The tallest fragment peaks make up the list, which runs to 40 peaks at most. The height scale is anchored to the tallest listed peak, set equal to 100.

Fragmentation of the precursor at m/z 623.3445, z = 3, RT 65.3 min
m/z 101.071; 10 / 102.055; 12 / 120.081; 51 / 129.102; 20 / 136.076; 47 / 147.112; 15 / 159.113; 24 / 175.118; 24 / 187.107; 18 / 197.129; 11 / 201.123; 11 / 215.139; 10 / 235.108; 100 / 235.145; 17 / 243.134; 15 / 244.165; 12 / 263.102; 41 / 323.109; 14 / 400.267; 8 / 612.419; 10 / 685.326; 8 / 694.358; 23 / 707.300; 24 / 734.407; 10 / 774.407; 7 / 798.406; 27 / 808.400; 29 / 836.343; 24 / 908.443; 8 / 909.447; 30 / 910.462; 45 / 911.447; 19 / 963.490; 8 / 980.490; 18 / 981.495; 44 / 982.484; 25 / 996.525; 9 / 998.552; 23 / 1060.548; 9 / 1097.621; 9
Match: QLTADEIVEEQLVRPK
Estimated confidence: 0.90
Chemical formula: C81H138N22O28; Monoisotopic mass: 1867.0051 Da; Bond coverage: 6 of 15; Measured neutral mass: 1867.012 Da; Order taken from the database: Q1-I7, E9-Q11, L12-V13
Identified fragments:
101.071 → a1
102.055 → immonium E
129.102 → y1-H2O
147.112 → y1
244.165 → y2
400.267 → y3
612.419 → y5
981.495 → b9-H2O
982.484 → b9-NH3
998.552 → y8
1097.621 → y9

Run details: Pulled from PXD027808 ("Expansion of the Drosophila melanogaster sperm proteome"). Sample from Drosophila melanogaster. Experimental condition: strain: w1118; material: sperm from seminal vesicles; time: 7 days old; medium: cornmeal medium. Peptides were produced with trypsin as the protease. Instrument used: Q Exactive.